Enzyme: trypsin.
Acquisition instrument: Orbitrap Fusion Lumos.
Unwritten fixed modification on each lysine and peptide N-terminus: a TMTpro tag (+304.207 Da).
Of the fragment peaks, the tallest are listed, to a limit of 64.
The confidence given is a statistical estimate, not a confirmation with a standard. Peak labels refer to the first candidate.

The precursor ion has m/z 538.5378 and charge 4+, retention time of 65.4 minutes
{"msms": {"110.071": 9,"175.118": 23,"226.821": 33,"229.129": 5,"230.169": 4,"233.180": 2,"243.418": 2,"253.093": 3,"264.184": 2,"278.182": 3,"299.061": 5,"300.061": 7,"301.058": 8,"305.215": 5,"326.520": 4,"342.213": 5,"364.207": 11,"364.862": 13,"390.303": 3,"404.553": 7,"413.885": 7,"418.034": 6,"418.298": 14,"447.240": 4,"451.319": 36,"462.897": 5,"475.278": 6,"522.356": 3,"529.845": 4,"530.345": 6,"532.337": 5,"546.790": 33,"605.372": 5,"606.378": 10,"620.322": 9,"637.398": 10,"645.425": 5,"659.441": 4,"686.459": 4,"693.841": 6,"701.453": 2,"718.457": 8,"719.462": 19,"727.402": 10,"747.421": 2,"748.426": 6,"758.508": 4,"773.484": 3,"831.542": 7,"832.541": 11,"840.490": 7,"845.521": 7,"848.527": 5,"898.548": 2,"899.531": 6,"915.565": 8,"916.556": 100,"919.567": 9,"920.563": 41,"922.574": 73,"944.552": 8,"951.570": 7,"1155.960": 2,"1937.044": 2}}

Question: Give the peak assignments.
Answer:
451.319 y1
546.790 b7²⁺
418.298 b1
364.862 b7³⁺
364.207 b4²⁺
727.402 b4
637.398 y2
110.071 imm H
620.322 b8²⁺
840.490 b5
413.885 b8³⁺
693.841 b9²⁺
748.426 y3-NH3
305.215 intact tag
462.897 b9³⁺
326.520 b6³⁺
390.303 a1
278.182 b2²⁺

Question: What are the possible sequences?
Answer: LHGDLHDFM(ox)QWK - 99%